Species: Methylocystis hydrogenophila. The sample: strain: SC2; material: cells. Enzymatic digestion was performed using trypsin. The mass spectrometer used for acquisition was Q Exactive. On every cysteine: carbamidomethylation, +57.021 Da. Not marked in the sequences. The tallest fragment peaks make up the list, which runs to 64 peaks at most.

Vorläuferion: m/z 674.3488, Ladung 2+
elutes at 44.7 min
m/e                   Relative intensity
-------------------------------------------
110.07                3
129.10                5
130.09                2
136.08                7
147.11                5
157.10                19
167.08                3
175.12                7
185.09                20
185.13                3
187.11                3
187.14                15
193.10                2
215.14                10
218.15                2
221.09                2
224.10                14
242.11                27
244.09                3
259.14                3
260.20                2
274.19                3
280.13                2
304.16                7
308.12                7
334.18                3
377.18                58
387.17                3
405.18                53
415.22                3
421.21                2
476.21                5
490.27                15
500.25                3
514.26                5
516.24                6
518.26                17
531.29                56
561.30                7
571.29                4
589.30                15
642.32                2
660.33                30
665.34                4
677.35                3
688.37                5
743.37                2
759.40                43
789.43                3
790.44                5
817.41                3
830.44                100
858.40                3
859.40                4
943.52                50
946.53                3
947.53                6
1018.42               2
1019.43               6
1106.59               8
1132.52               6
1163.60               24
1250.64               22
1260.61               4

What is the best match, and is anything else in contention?
PSGYIAVEPGTTR - 99%

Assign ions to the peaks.
y1 +R (175.12) | y5 (531.29) | y6 +E (660.33) | y7 +V (759.40) | y8 +A (830.44) | y9 +I (943.52) | y10 +Y (1106.59) | y11 +G (1163.60) | y12 +S (1250.64) | b2 +PS (185.09) | b3 +G (242.11) | b4 +Y (405.18) | b5 +I (518.26) | b6 +A (589.30) | b7 +V (688.37) | b8 +E (817.41) | y2-NH3 (259.14) | y5-NH3 (514.26) | y6-H2O (642.32) | b2-H2O (167.08) | b3-H2O (224.10) | b4-H2O (387.17) | b5-H2O (500.25) | b6-H2O (571.29) | a2 (157.10) | a4 (377.18) | a5 (490.27) | a6 (561.30) | p-H2O^2 (665.34) | IA internal (185.13) | GY-CO internal (193.10) | GY internal (221.09) | SGY internal (308.12) | GYI internal (334.18) | SGYI internal (421.21) | imm Y (136.08)

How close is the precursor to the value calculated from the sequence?
From the calculated m/z, 674.3488, an error of 0.0 ppm follows.